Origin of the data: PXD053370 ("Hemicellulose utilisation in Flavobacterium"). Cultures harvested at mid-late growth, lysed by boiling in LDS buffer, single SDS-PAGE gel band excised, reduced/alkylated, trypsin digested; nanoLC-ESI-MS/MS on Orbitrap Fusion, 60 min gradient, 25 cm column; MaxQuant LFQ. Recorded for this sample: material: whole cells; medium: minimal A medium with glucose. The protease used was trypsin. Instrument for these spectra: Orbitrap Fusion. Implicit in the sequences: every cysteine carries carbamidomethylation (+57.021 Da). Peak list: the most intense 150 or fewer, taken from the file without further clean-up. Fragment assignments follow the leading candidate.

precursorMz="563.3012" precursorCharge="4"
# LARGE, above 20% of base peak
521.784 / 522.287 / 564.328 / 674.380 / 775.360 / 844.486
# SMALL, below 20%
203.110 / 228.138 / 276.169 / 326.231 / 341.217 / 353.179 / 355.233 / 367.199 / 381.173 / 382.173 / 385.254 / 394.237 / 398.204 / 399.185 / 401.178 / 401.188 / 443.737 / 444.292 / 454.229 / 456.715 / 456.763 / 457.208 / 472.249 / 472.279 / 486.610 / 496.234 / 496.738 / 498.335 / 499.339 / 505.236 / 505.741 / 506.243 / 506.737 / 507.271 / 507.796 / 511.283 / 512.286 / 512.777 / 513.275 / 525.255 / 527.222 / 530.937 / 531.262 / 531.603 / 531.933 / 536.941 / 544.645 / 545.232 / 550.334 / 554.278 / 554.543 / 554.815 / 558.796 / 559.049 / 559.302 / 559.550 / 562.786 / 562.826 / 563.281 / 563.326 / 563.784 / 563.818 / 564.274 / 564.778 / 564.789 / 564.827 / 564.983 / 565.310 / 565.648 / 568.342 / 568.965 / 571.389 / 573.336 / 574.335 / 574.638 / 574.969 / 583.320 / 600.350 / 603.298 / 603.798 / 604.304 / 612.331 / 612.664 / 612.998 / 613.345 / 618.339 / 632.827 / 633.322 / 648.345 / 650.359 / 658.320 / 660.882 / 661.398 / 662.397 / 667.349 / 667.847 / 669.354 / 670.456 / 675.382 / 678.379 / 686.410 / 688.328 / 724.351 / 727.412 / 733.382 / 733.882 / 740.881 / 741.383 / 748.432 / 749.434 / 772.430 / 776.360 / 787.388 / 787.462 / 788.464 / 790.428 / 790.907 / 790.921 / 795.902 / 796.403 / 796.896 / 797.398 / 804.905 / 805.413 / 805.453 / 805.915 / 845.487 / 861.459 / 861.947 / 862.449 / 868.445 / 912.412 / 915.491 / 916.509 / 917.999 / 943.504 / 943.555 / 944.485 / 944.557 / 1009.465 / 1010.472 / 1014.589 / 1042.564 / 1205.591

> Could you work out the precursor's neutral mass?
2249.176 Da. Working: subtract the proton mass 1.00728 from the m/z, then multiply by 4.

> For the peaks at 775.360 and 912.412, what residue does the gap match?
A residue mass of 137.059, that of histidine (H), matches the observed gap of 137.052.

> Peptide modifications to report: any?
The answer is no.

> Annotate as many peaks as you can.
internal IIQ at 355.233, y3 at 367.199, b4-H2O at 398.204, b4-NH3 at 399.185, y4 at 454.229, y8++ at 456.715, y9-H2O++ at 496.234, y9-H2O++ isotope at 496.738, y9++ at 505.236, y9++ isotope at 505.741, y9++ 2nd isotope at 506.243, b5-H2O at 511.283, b5-H2O isotope at 512.286, y14+++ at 536.941, prec-H2O++++ at 558.796, prec-NH3++++ at 559.049, prec-NH3++++ isotope at 559.302, prec-NH3++++ 2nd isotope at 559.550, y15+++ at 574.638, y15+++ isotope at 574.969, y11++ at 603.298, y11++ isotope at 603.798, y11++ 2nd isotope at 604.304, y16+++ at 612.331, y16+++ isotope at 612.664, y16+++ 2nd isotope at 612.998, b12-H2O++ at 660.882, y12++ at 667.349, y12++ isotope at 667.847, y6 at 688.328, y13++ at 740.881, y13++ isotope at 741.383, y7 at 775.360, y7 isotope at 776.360, y14-H2O++ at 795.902, y14-NH3++ at 796.403, y14++ at 804.905, y14++ isotope at 805.413, y14++ 2nd isotope at 805.915, y15++ at 861.459, y8 at 912.412, y16++ at 917.999, y9 at 1009.465, y9 isotope at 1010.472, y11 at 1205.591

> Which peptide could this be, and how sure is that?
1. QSSIIIQFKPVPHSSFSYGK (0.99)

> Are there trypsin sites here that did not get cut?
No missed cleavages.

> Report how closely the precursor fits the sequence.
The m/z should be 563.3034 in theory, so the error is -3.9 ppm.

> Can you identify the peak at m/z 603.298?
The ion observed at m/z 603.298 is y11++. It represents the last 11 residues (PVPHSSFSYGK), charge 2+.